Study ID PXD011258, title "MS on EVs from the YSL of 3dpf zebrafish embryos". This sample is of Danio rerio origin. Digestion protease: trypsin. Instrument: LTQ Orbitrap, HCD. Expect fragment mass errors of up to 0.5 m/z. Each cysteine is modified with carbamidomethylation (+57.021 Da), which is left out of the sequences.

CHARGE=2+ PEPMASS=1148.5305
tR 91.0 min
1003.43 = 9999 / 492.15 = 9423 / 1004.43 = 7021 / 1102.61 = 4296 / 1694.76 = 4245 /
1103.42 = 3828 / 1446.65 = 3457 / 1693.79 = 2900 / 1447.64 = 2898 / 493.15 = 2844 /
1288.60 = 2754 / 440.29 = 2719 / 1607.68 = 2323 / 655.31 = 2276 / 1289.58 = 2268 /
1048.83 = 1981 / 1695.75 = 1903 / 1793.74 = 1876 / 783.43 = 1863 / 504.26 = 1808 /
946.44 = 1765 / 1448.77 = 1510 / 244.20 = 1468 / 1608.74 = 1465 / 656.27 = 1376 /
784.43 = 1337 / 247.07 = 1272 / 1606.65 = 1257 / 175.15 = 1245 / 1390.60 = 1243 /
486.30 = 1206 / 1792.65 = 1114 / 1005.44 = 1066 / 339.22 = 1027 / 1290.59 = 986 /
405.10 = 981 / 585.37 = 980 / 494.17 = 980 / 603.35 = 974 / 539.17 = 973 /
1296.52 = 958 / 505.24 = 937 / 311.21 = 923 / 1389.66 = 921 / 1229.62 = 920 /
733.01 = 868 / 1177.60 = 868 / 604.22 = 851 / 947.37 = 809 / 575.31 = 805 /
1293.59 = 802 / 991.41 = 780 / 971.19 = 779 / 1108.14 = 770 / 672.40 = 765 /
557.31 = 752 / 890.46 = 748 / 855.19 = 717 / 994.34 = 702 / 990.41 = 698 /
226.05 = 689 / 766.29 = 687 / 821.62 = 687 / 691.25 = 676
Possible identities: {"VGSIM(+15.99)VSCGTWVGYQYPGYR": "99%"}
Formula: C103H150N26O30S2
Theoretical neutral mass: 2295.0453 Da
Precursor error: +0.5 ppm
Share of listed intensity explained: 62%
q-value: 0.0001
Protein's organism: Danio rerio
Order taken from the database: V1-S3, I4-M5, P17-Y19
Matched peaks: y1 = 175.15 | b3-H2O = 226.05 | b3 = 244.20 | b4-H2O = 339.22 | b5-H2O = 486.30 | y4 = 492.15 | y4 13C = 493.15 | b5 = 504.26 | a6 = 575.31 | b6-H2O = 585.37 | b6 = 603.35 | y5 = 655.31 | b7-H2O = 672.40 | y6-NH3 = 766.29 | y6 = 783.43 | b9-NH3 = 890.46 | y7 = 946.44 | y7 13C = 947.37 | b10-H2O = 990.41 | b10-NH3 = 991.41 | y8 = 1003.43 | y8 13C = 1004.43 | y9 = 1102.61 | y10 = 1288.60 | y10 13C = 1289.58 | b12 = 1293.59 | y11 = 1389.66 | y12 = 1446.65 | y12 13C = 1447.64 | y13 = 1606.65 | y14 = 1693.79